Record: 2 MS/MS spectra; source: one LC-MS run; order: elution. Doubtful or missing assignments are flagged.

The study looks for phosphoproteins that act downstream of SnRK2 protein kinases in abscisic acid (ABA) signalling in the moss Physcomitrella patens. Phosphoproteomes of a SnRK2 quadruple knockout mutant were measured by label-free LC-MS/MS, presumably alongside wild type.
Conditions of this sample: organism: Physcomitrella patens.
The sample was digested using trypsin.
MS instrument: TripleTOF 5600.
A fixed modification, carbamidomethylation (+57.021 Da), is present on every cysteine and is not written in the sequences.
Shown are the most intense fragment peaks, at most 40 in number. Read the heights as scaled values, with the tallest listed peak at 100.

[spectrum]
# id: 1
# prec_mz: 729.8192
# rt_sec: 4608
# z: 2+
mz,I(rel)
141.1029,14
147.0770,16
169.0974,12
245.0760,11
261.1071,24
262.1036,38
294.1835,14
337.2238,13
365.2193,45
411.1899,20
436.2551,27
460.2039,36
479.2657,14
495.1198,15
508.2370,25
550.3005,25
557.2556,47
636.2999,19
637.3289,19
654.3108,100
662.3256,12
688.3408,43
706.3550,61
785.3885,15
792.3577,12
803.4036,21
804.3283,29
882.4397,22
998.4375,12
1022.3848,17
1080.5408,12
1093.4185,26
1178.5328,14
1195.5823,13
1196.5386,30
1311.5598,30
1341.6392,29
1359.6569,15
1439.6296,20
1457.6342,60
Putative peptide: unknown

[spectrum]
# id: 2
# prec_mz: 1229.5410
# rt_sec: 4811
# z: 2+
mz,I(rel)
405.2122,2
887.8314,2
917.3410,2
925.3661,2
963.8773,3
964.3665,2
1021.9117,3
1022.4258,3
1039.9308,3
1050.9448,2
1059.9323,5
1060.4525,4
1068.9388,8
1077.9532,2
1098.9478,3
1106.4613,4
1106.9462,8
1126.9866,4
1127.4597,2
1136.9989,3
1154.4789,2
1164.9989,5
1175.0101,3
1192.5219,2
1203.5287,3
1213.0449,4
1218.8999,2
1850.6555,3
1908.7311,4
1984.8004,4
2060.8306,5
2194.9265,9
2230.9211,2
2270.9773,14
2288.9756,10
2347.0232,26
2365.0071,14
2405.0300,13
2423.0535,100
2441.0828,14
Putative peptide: not identified